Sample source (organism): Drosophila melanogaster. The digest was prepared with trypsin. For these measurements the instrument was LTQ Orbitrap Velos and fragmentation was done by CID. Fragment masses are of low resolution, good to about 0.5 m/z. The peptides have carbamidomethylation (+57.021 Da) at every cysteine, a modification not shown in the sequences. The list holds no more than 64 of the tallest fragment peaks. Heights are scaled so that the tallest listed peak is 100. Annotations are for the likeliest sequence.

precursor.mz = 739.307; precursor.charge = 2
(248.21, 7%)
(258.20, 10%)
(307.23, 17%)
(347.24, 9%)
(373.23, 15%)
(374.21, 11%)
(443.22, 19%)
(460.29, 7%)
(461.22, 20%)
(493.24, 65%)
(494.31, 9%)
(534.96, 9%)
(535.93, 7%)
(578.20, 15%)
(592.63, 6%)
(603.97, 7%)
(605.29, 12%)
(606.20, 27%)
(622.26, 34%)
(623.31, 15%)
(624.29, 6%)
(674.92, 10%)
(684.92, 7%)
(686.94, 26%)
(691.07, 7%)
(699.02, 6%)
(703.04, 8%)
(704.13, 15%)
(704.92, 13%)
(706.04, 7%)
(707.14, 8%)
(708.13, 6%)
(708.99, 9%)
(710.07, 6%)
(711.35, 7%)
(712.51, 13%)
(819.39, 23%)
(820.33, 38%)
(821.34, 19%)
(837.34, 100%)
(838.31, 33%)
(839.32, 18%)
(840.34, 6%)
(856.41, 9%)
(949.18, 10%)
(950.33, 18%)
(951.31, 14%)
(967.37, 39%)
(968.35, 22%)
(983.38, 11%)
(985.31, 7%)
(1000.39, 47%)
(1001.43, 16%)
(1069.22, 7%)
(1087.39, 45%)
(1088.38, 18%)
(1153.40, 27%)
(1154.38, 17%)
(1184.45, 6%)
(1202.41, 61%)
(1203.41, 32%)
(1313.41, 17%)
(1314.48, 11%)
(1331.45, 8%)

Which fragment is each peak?
y2: 307.23
y3: 493.24
y4: 622.26
y6: 837.34
y7: 1000.39
y8: 1087.39
y9: 1202.41
b7: 856.41
b8: 985.31
b10: 1331.45
y4-NH3: 605.29
y6-H2O: 819.39
y6-NH3: 820.33
y7-NH3: 983.38
y9-H2O: 1184.45
y9-H2O++: 592.63
b2-H2O: 258.20
b3-H2O: 373.23
b4-H2O: 460.29
b4-NH3: 461.22
b8-H2O: 967.37
b9-H2O: 1153.40
b10-H2O: 1313.41
a2: 248.21
y3 M+1: 494.31
y4 M+1: 623.31
y6-NH3 M+1: 821.34
y6 M+1: 838.31
y7 M+1: 1001.43
y8 M+1: 1088.38
y9 M+1: 1203.41

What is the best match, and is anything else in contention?
QFDSYNTEWCK
Conf.: 99%

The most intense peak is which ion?
The identity of the m/z 837.34 peak is y6: the last 6 residues (NTEWCK), charge 1+.

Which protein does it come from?
FI02859p (CG12338-RA, B5RIJ4), residues 254 to 264; number of other genes with the same peptide: 1.